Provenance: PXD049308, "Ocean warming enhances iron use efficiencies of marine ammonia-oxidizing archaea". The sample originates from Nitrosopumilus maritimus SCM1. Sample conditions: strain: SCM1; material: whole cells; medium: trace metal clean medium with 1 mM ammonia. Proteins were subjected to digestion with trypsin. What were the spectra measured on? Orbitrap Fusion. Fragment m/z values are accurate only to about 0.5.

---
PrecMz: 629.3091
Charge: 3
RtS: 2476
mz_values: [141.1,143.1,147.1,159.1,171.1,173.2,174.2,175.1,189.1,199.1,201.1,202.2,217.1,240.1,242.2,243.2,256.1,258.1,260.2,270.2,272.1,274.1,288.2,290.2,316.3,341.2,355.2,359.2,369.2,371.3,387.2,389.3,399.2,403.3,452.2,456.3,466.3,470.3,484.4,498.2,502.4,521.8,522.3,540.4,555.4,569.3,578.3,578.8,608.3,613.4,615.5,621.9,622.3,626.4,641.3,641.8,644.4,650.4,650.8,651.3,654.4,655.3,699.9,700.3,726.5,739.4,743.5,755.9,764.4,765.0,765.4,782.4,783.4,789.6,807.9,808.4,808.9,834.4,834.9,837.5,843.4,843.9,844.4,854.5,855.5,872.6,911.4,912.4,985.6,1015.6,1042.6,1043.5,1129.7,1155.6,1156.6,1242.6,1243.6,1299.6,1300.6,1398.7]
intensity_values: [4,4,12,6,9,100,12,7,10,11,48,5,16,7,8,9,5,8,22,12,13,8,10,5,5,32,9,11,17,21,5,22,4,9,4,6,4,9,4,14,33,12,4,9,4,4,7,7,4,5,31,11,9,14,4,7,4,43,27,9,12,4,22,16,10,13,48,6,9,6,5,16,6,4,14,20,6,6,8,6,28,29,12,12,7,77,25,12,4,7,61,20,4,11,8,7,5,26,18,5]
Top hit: SLASEVGSLMEQNHLDR 99%
Formula: C77H128N24O29S
Calculated monoisotopic mass: 1884.9000 Da
Error: +2.9 ppm
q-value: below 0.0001
From protein: Methionine--tRNA ligase (metG, A9A2E8)
Residues the ladder does not order: S1-L2, D16-R17
Ion assignments: y2 = 290.2, y3 = 403.3, y4 = 540.4, y5 = 654.4, y6 = 782.4, y7 = 911.4, y7++ = 456.3, y8 = 1042.6, y8++ = 521.8, y9 = 1155.6, y9++ = 578.3, y10 = 1242.6, y10++ = 621.9, y11 = 1299.6, y11++ = 650.4, y12 = 1398.7, y12++ = 699.9, y14++ = 807.9, y15++ = 843.4, b2 = 201.1, b4 = 359.2, b7 = 644.4, y11-H2O++ = 641.3, y15-H2O++ = 834.4, b4-H2O = 341.2, b5-H2O = 470.3, b7-H2O = 626.4, a2 = 173.2, b3 or y2-H2O = 272.1, y13++ or y6-H2O = 764.4, y5 iso1 = 655.3, y6 iso1 = 783.4, y7 iso1 = 912.4, y8 iso1 = 1043.5, y9 iso1 = 1156.6, y10 iso1 = 1243.6, y11 iso1 = 1300.6